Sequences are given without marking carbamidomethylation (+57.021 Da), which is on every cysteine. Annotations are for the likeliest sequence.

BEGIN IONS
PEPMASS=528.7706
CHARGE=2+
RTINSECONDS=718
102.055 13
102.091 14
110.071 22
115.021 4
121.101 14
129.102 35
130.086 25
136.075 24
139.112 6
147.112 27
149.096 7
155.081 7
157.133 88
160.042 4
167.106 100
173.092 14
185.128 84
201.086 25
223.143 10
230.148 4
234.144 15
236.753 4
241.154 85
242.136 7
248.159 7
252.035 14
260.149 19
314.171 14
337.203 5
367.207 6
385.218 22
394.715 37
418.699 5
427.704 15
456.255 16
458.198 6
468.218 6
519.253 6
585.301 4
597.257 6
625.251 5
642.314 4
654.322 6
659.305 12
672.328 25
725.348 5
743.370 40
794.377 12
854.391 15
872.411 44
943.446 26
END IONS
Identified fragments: imm(E) 102.055 | imm(H) 110.071 | y1-H2O 129.102 | y1-NH3 130.086 | y1 147.112 | a2 157.133 | internal-AE-CO 173.092 | b2 185.128 | internal-AE 201.086 | y2-H2O 230.148 | y2 248.159 | b3 314.171 | y3-H2O 367.207 | y3 385.218 | y8-H2O^2+ 427.704 | y4 456.255 | y5 585.301 | b7 672.328 | y7-H2O 725.348 | y7 743.370 | y8-H2O 854.391 | y8 872.411 | y9 943.446
Plausible peptides:
1. LAEASQ[+0.9840]AHTK 99%
Theoretical neutral mass: 1055.5247 Da | Mass error: +1.8 ppm | Explained intensity: 57% | Bond coverage: 8 of 9 | Order taken from the database: A4-S5

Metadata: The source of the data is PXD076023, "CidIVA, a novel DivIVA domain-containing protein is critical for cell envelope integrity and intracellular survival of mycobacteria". Protease: trypsin. Run on orbitrap, fragmented with HCD.